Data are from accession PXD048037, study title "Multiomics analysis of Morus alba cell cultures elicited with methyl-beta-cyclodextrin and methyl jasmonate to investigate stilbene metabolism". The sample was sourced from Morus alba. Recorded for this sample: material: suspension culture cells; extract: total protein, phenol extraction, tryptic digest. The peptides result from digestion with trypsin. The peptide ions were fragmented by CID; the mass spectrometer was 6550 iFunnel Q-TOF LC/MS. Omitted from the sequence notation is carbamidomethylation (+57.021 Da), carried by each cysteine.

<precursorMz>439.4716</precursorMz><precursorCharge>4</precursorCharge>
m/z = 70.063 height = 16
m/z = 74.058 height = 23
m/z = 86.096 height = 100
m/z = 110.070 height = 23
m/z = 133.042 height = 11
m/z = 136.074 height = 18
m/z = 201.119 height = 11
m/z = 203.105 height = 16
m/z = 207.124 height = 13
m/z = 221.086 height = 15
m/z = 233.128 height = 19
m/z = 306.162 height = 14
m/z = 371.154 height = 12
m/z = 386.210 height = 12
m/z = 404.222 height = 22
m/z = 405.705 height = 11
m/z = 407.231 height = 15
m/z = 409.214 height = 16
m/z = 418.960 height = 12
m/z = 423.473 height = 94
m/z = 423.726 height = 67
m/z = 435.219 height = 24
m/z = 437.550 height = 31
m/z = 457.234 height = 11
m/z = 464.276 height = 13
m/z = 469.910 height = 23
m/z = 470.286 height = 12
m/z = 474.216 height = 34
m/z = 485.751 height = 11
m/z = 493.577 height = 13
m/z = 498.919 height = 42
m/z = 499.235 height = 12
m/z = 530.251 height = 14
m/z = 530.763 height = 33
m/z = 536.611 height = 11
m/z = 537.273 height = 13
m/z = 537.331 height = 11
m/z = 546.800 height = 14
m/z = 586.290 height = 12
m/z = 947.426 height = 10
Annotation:
86.096  imm L/I
498.919  y14(3+)
474.216  y9(2+)
530.763  y10(2+)
437.550  y12(3+)
435.219  precursor-NH3(4+)
74.058  imm T
469.910  y13(3+)
110.070  imm H
404.222  y4
233.128  a2
136.074  imm Y
70.063  imm P
386.210  y4-H2O
536.611  y15(3+)
947.426  y9
Best hit: M[Oxidation]LSPHILGEGHYGTAR
Confidence: 85%
Could also be: other (15%)
Modified residues: oxidation on M1 | Chemical formula: C76H119N23O23S | Calculated monoisotopic mass: 1753.8570 Da | Error: +0.2 ppm | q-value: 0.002